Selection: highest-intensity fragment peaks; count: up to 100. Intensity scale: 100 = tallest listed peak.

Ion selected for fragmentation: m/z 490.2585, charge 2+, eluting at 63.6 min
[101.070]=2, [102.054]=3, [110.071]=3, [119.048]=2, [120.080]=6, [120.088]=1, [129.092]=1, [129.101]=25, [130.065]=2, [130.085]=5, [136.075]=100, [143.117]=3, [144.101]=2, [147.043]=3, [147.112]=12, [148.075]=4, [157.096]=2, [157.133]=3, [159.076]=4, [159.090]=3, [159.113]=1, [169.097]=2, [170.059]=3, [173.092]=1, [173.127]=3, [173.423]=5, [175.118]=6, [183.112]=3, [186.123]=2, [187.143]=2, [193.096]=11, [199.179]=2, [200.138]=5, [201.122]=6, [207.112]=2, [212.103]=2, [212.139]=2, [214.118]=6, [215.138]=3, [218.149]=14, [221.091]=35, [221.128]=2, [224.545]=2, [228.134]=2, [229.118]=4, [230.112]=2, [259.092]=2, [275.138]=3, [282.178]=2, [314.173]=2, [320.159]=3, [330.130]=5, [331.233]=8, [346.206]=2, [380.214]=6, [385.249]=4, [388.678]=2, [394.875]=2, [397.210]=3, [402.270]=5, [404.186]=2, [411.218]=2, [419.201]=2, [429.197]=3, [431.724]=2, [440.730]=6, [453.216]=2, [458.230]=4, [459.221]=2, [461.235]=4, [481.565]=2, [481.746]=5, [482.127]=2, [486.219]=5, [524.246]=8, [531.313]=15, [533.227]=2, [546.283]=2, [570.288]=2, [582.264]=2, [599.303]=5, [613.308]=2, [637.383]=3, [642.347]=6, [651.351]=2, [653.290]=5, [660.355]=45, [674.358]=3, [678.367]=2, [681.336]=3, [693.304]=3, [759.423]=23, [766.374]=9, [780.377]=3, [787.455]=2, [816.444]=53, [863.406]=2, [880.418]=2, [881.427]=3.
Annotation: 102.054 (immonium E), 129.101 (y1-H2O), 130.085 (y1-NH3), 136.075 (immonium Y), 147.112 (y1), 157.096 (GV internal), 193.096 (a2), 200.138 (y2-H2O), 201.122 (y2-NH3), 218.149 (y2), 221.091 (b2), 229.118 (VE internal), 259.092 (EE internal), 320.159 (b3), 330.130 (EEA internal), 331.233 (y3), 380.214 (y7++), 402.270 (y4), 429.197 (VEEA internal), 481.746 (precursor-NH3++), 531.313 (y5), 642.347 (y6-H2O), 660.355 (y6), 759.423 (y7), 816.444 (y8)
Sequences that fit:
  YGVEEAIAK | 0.99
Modified residues: none; Molecular formula: C44H70N10O15; Calculated mass: 978.5022 Da; Error: +0.2 ppm; Matched intensity: 65%; Bonds covered: 8 of 8; From protein: CDP-glucose 4,6-dehydratase (rfbG, A0A3E2VTF7); Residues: 317-325; Taxon: Enterocloster citroniae; Precursor neutral mass: 978.502 Da

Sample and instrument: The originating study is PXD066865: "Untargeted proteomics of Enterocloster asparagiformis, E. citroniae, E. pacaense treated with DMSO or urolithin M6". Conditions of this sample: material: cell lysate; treatment: vehicle (DMSO); time: 4 h. Enzyme used for proteolysis: trypsin. MS/MS acquired on Orbitrap Fusion.